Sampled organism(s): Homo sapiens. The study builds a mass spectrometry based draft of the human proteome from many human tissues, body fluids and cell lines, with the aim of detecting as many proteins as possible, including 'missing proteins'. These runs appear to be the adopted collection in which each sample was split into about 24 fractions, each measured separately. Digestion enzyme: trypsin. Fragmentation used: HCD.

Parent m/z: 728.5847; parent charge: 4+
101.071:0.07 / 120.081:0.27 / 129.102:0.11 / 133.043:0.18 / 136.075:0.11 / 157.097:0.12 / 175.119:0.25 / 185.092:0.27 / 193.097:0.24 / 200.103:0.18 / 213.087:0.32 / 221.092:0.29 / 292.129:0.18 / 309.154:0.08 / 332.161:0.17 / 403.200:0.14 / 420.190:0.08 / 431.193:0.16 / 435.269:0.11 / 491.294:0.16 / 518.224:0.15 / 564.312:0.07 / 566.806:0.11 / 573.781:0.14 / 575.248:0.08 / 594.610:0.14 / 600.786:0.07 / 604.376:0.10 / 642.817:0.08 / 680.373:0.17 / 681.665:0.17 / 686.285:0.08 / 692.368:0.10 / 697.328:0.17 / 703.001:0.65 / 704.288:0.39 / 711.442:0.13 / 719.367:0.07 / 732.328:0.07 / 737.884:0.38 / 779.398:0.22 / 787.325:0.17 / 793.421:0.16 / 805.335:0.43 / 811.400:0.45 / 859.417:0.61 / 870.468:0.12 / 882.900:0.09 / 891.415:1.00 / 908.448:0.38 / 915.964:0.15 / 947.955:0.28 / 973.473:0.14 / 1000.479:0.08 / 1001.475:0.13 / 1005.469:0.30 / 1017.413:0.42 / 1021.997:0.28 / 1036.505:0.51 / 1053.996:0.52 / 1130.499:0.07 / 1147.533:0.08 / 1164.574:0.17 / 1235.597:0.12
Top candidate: SPFADGETPDIC(cam)M(ox)DNIRENEISTKR
Posterior probability: 90%
Other contenders: PSFADGETPDIC(cam)M(ox)DNIRENEISTKR (prob. 5%)
Two adjacent residues could be the other way round.
PTMs: carbamidomethylation on C12 and oxidation on M13
Formula: C119H191N35O46S2
Precursor mass error: -0.9 ppm
From protein: Protein EVI2B (EVI2B, P34910)
Protein positions: 242-266
Protein's organism: Homo sapiens
Peak annotations, taking the likeliest candidate:
ion	m/z
y14++	891.415
y17+++	703.001
y14-CH4SO++	859.417
y17++	1053.996
y13++	811.400
b8	805.335
b10	1017.413
b7	704.288
y12++	737.884
int. PD	213.087
y16++	1005.469
y17-CH4SO++	1021.997
y15++	947.955
imm. F	120.081
b2	185.092
y1	175.119
y13-CH4SO++	779.398
imm. C(cam)	133.043
b3	332.161
b8-H2O	787.325
y11++	680.373
y4	491.294
int. PFAD	431.193
b5	518.224
y15-CH4SO++	915.964
y16-CH4SO++	973.473
b4	403.200
y14+++	594.610
a2	157.097
y9++	566.806
y5	604.376
y14-NH3++	882.900
b6	575.248
b11	1130.499